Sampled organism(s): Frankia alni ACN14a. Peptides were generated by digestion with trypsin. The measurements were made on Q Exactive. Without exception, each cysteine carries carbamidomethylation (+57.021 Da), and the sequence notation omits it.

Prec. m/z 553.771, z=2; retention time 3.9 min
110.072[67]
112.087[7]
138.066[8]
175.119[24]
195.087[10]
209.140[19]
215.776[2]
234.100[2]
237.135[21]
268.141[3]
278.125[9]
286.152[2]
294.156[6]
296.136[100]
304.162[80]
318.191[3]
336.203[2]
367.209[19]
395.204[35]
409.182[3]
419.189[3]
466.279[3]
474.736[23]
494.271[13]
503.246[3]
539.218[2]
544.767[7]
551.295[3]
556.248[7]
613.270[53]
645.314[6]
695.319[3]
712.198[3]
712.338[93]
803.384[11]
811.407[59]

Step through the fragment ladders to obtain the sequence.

The precursor is at m/z 553.771, its charge is 2+, and its neutral mass is 1105.527 Da.

For the y series, read from the C-terminus and start from water plus a proton (19.018):
y1 175.119: +156.101 = R
y2 304.162: +129.043 = E
y3 419.189: +115.027 = D
y4 556.248: +137.059 = H
y5 613.270: +57.022 = G
y6 712.338: +99.068 = V
y7 811.407: +99.069 = V
Between the last y ion and the whole peptide (MH+): 295.13 = a gap, not read here

b ladder as read from the N-terminus, with a proton (1.007) as the base:
b 296.136: +295.129 = a gap, not read here
b 395.204: +99.068 = V
b 494.271: +99.067 = V
b 551.295: +57.024 = G
b 803.384: +252.089 = a gap that could be D + H
The gap from the last b ion to the whole peptide (MH+, less water) is 285.14, which corresponds to a gap that could be E + R, or V + W

Partial sequence: <295.129>VVGHDER.

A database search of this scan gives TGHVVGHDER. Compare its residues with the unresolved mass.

- TGH: calculated 295.128, observed 295.129
Calculated mass 1105.526 Da; observed 1105.527 Da.

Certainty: 99%
Assigned peaks: 175.119 y1 | 304.162 y2 | 419.189 y3 | 556.248 y4 | 613.270 y5 | 712.338 y6 | 811.407 y7 | 474.736 y8^2 | 503.246 y9^2 | 296.136 b3 | 395.204 b4 | 494.271 b5 | 551.295 b6 | 803.384 b8 | 286.152 y2-18 | 539.218 y4-17 | 278.125 b3-18 | 268.141 a3 | 367.209 a4 | 466.279 a5 | 544.767 precursor-18^2 | 195.087 internal-GH | 209.140 internal-HV-28 | 237.135 internal-HV | 294.156 internal-GHV | 336.203 internal-HVV | 409.182 internal-VGHD | 110.072 imm H | 112.087 imm R-17